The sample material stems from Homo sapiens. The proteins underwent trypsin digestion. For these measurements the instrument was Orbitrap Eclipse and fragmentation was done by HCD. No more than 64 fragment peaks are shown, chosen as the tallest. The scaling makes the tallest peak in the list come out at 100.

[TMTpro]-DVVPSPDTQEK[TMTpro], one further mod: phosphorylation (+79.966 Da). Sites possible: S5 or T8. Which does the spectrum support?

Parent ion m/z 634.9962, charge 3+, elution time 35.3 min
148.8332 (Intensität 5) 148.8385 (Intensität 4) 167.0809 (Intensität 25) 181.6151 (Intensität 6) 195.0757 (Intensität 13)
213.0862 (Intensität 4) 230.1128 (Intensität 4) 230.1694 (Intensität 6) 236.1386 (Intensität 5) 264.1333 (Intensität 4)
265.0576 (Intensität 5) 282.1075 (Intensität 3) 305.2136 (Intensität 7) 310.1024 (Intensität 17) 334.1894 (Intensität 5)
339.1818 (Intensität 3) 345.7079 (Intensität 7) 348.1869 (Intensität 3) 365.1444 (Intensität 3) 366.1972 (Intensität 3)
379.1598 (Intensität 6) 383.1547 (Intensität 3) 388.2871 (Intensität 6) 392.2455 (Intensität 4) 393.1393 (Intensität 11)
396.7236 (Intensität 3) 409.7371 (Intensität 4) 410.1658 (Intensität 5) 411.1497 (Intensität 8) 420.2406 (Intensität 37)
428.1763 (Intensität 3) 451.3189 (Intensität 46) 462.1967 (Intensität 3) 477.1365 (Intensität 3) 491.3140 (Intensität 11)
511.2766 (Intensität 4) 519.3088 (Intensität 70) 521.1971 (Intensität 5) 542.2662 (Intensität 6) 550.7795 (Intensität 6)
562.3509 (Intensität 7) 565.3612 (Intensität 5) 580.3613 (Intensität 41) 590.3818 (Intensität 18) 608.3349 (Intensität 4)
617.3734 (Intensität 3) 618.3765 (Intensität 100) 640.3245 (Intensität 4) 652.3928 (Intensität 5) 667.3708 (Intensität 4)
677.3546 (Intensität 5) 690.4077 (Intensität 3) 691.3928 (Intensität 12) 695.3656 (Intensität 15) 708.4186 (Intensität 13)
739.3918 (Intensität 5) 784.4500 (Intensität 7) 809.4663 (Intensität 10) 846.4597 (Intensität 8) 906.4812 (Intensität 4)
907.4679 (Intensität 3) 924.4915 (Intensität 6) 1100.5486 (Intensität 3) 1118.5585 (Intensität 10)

For y6 2+ at 511.2766, y4 at 809.4663 and y5 at 924.4915, S5 gives a match and placement on T8 gives none. Assigned site S5: [TMTpro]-DVVPS[Phospho]PDTQEK[TMTpro].

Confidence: 99%
Peak annotations: 618.3765 [b3], 519.3088 [b2], 451.3189 [y1], 580.3613 [y2], 420.2406 [b1], 590.3818 [a3], 708.4186 [y3], 691.3928 [y3-NH3], 491.3140 [a2], 809.4663 [y4], 562.3509 [y2-H2O], 345.7079 [y3-H2O 2+], 305.2136 [tag ion], 784.4500 [b5-H3PO4], 924.4915 [y5], 265.0576 [int. PS[Phospho]], 230.1128 [int. TQ], 213.0862 [int. PD], 392.2455 [a1], 511.2766 [y6 2+], 906.4812 [y5-H2O], 907.4679 [y5-NH3], 477.1365 [int. PS[Phospho]PD], 396.7236 [y4-NH3 2+], 690.4077 [y3-H2O]